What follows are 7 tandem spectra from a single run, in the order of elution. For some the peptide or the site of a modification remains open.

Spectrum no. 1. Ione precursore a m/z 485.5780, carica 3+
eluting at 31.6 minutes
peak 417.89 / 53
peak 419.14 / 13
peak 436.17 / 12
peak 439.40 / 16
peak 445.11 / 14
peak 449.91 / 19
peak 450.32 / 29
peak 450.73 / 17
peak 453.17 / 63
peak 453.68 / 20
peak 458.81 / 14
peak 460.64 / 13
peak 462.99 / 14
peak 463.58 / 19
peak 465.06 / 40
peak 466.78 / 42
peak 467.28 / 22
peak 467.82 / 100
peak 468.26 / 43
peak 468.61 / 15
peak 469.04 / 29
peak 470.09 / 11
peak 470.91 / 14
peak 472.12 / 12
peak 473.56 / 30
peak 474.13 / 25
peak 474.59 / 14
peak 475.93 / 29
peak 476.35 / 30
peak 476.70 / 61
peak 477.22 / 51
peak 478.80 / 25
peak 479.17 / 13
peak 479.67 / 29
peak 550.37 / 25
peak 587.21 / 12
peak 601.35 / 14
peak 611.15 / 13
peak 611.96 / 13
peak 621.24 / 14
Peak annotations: 417.89 = b8++, 453.17 = b9++ or y9++, 550.37 = y5, 621.24 = y6
Interpretation: C(cam)HGVPVALASNSSR, toss-up
Measured neutral mass: 1453.712 Da

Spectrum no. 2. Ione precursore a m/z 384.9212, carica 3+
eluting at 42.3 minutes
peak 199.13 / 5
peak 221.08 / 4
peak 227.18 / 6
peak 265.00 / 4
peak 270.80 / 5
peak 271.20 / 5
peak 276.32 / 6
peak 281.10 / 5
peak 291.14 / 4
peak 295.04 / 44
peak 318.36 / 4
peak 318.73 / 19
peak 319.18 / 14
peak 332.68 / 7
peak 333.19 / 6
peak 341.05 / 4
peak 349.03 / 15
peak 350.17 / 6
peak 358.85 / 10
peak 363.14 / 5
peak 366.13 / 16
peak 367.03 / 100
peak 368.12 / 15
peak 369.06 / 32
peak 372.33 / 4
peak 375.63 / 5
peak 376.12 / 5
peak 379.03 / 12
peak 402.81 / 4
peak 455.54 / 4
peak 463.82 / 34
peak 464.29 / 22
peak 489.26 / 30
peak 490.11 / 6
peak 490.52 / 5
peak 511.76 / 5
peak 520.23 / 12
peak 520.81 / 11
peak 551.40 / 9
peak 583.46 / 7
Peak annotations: 227.18 = b2, 276.32 = b5++, 379.03 = prec-H2O+++, 463.82 = y8++, 489.26 = y4, 520.23 = y9++, 551.40 = b5
Interpretation: LLKVPISNIR, near certain
Modified residues: none
Measured neutral mass: 1151.742 Da

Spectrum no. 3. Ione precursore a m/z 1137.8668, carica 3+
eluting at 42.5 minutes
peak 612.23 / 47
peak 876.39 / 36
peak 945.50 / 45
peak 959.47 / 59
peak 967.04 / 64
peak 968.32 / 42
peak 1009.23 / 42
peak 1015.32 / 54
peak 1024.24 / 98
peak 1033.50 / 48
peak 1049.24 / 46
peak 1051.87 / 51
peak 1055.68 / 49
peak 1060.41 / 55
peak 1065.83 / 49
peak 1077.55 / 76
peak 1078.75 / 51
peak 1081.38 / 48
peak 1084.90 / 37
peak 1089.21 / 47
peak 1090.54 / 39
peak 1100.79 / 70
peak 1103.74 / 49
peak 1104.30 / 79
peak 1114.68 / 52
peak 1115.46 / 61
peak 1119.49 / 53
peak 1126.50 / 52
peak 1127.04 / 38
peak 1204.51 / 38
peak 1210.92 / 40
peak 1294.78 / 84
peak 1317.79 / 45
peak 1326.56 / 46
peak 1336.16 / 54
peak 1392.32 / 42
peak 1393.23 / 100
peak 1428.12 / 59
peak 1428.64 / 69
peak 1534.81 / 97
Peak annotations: 876.39 = y16++, 945.50 = b17++, 1294.78 = y12, 1392.32 = y25++, 1428.12 = y26++
Interpretation: SQLQTANEDTDNKKSDNIDSNSMLENSLTAK, toss-up
Measured neutral mass: 3410.579 Da

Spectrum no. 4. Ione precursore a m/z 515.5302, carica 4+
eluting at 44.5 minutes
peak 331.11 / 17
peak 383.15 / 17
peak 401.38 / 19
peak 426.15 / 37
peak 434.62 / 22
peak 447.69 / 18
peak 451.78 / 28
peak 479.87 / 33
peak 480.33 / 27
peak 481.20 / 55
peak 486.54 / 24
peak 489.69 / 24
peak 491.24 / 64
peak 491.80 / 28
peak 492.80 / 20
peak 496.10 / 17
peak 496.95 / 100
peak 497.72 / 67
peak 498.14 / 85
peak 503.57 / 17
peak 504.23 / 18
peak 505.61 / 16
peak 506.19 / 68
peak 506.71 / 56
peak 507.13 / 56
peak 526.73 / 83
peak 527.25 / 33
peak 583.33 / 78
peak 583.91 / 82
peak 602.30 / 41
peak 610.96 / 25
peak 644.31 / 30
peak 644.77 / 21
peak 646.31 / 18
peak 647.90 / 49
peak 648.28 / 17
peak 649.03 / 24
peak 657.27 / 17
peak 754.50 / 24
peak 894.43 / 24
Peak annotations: 383.15 = b7++, 447.69 = b8++, 504.23 = b9++, 526.73 = y9++, 583.33 = y10++, 602.30 = b6, 644.31 = y5, 647.90 = y11++, 894.43 = b8
Interpretation: KLSDSAYEIALSHIKNNR, very likely
Modified residues: none
Measured neutral mass: 2058.092 Da

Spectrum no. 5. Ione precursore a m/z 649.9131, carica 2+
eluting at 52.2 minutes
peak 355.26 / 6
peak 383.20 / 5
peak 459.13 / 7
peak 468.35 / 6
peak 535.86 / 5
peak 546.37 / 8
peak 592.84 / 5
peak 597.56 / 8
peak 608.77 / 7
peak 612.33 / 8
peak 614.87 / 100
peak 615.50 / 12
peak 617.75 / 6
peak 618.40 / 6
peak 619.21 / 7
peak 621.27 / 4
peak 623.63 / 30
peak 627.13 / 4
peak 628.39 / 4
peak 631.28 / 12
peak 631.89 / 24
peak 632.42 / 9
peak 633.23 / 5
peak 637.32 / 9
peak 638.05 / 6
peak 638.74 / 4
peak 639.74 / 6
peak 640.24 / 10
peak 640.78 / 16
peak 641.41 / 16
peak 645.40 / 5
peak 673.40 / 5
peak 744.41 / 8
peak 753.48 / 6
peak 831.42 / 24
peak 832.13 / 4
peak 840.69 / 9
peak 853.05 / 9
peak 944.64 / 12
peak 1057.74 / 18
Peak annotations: 355.26 = b3, 468.35 = b4, 546.37 = y5, 628.39 = y6-NH3, 640.78 = prec-H2O++, 645.40 = y6, 744.41 = y7, 753.48 = b7, 831.42 = y8, 840.69 = b8, 944.64 = y9, 1057.74 = y10
Interpretation: LKLLSVVSGLNR, near certain
Modified residues: none
Measured neutral mass: 1297.812 Da

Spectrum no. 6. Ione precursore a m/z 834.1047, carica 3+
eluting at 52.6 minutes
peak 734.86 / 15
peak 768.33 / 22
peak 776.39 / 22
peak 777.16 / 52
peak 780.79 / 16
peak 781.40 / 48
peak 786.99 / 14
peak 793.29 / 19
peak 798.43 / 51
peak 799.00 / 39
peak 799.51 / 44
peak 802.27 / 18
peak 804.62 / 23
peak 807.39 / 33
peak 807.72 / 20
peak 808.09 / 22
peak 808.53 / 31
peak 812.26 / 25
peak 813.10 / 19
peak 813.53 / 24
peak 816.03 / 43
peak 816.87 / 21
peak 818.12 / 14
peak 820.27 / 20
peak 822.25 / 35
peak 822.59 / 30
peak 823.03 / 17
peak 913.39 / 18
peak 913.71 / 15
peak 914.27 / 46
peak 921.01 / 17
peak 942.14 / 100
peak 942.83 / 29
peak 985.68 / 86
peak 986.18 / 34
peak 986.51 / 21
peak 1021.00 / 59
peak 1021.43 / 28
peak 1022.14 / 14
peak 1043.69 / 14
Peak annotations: 734.86 = y13++, 913.71 = y16++, 942.14 = y17++, 985.68 = y18++, 1021.00 = y19++
Interpretation: AADTTASGPLFQQRPYPSPGAVLR, very likely
Modified residues: none
Measured neutral mass: 2499.292 Da

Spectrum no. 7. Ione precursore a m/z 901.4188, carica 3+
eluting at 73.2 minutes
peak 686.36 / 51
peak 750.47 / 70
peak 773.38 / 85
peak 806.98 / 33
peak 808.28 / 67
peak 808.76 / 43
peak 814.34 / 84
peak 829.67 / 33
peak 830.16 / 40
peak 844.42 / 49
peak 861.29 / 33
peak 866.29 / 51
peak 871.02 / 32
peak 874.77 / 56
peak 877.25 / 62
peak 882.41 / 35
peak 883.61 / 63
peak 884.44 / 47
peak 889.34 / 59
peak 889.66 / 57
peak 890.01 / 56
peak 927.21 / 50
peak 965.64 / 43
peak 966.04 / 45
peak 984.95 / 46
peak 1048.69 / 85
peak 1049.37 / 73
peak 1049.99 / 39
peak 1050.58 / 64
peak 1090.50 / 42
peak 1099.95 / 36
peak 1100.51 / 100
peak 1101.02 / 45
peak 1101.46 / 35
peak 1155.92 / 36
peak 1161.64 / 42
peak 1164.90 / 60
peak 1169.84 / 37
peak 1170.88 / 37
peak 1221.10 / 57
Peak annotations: 686.36 = y6, 750.47 = b17++, 773.38 = y7, 806.98 = b18++, 844.42 = y8 or b10, 965.64 = b21++, 1090.50 = y10, 1161.64 = b25++
Interpretation: GGLASGQGTDASQVQAALDMASSFASM(ox)K, toss-up
Measured neutral mass: 2701.235 Da

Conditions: The specimen is from Arabidopsis thaliana. The sample: strain: Col-0; material: seedlings; time: 12 days growth; extract: Strep-Tactin affinity purification of TST-AGO1 complexes. The proteins had been digested by trypsin. MS2 spectra: CID, acquired on Orbitrap Fusion. Fragment tolerance: 0.5 m/z.